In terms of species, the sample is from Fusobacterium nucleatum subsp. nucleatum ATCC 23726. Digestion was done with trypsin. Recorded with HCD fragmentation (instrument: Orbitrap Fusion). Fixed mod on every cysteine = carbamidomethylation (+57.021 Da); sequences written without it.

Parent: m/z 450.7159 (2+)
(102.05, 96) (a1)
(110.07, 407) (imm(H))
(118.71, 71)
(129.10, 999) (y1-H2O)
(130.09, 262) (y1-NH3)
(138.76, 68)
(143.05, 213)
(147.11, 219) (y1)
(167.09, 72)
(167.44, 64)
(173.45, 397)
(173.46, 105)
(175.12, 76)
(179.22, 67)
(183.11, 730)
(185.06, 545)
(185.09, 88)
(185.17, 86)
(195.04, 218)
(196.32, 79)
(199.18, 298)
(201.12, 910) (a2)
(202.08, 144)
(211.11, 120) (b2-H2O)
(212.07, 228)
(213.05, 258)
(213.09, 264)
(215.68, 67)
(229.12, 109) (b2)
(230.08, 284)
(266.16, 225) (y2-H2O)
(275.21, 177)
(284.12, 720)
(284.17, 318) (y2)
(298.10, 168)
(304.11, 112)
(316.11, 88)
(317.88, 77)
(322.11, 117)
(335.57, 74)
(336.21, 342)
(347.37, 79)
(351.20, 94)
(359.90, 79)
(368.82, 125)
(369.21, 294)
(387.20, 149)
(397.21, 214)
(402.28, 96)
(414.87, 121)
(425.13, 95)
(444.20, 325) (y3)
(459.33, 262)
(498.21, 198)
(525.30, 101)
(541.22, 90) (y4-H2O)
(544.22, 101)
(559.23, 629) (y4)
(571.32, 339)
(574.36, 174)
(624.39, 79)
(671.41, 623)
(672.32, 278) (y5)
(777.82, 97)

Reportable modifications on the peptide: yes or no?
No, none.

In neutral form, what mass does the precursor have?
899.417 Da, which is the difference m/z − 1.00728 multiplied by 2.

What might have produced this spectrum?
EVIDCHK (0.99)